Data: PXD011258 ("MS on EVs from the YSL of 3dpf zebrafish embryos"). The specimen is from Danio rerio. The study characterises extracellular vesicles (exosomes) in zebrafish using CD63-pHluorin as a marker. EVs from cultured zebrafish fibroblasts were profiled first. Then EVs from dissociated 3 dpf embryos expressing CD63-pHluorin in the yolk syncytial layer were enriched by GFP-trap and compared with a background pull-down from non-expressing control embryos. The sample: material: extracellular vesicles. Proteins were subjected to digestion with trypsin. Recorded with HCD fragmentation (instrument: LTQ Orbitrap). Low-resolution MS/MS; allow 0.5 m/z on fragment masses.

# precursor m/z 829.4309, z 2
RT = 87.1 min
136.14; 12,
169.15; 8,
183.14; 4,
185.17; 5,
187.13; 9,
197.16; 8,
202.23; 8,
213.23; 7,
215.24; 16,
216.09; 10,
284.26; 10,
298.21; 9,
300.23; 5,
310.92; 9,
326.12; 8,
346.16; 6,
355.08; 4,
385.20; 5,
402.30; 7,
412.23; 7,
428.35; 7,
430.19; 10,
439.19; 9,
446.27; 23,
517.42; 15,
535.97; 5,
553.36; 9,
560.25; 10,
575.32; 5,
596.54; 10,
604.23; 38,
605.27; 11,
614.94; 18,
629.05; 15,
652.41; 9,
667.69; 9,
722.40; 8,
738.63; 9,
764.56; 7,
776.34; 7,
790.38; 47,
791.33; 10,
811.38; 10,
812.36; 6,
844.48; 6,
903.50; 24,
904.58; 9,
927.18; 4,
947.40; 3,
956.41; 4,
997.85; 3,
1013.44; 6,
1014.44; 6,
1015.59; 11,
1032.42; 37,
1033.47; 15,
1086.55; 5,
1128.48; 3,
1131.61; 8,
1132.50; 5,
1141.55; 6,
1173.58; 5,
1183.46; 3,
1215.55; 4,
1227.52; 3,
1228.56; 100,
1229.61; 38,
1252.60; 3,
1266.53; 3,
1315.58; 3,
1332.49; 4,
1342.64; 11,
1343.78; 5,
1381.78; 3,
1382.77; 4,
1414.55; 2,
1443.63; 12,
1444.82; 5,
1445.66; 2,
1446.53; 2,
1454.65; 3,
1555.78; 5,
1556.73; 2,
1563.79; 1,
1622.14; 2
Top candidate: ITTNPVELWSAPSSR
Confidence in the match: 99%
Modified residues: none | Matched intensity: 63% | Bonds covered: 10 of 14 | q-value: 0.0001 | Protein's organism: Danio rerio | Observed mass: 1656.847 Da
Assignments:
| m/z | ion |
|---|---|
| 187.13 | a2 |
| 197.16 | b2-H2O |
| 215.24 | b2 |
| 298.21 | b3-H2O |
| 402.30 | a4 |
| 412.23 | b4-H2O |
| 430.19 | b4 |
| 446.27 | y4 |
| 517.42 | y5 |
| 604.23 | y6 |
| 605.27 | y6 iso1 |
| 614.94 | y11²⁺ |
| 722.40 | y13²⁺ |
| 790.38 | y7 |
| 791.33 | y7 iso1 |
| 903.50 | y8 |
| 904.58 | y8 iso1 |
| 1014.44 | y9-H2O |
| 1015.59 | y9-NH3 |
| 1032.42 | y9 |
| 1033.47 | y9 iso1 |
| 1131.61 | y10 |
| 1132.50 | y10 iso1 |
| 1141.55 | b10 |
| 1228.56 | y11 |
| 1229.61 | y11 iso1 |
| 1342.64 | y12 |
| 1343.78 | y12 iso1 |
| 1443.63 | y13 |
| 1444.82 | y13 iso1 |